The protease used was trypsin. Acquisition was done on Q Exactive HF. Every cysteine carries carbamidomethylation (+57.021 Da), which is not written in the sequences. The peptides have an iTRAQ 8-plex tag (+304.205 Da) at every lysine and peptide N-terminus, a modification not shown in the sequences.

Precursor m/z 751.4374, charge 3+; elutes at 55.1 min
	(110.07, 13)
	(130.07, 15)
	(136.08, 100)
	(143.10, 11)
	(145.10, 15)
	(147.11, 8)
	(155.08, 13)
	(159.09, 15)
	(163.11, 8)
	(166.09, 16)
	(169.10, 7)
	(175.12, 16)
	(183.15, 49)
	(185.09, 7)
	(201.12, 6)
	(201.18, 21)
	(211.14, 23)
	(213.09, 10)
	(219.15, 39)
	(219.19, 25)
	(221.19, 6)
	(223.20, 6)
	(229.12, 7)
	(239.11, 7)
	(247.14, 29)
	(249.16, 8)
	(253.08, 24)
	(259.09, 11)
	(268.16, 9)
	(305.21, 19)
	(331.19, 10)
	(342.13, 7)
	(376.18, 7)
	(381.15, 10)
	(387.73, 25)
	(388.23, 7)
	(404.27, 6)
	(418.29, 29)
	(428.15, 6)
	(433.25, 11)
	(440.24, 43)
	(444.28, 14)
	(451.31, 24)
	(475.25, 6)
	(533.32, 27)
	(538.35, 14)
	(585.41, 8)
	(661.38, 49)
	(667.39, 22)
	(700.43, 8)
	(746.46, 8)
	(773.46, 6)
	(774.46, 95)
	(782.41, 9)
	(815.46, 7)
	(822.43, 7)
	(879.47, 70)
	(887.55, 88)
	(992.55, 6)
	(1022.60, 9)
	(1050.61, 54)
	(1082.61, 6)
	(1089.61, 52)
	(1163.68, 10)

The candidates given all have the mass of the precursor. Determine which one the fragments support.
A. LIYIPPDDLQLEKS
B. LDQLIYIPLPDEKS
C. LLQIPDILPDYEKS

Candidate B, LDQLIYIPLPDEKS. Matched b and y ions per candidate: 3 for A, 14 for B and 3 for C.

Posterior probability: 0.99
What each peak is:
136.08,imm(Y)
774.46,b4
887.55,b5
879.47,y5
1050.61,b6
1089.61,y7
661.38,b3
183.15,internal IP-CO
440.24,y5 2+
418.29,b1
533.32,b2
211.14,internal IP
667.39,y3
305.21,cleaved tag
538.35,y2
213.09,internal PD
1163.68,b7
782.41,y4
185.09,internal PD-CO
342.13,internal PDE
992.55,y6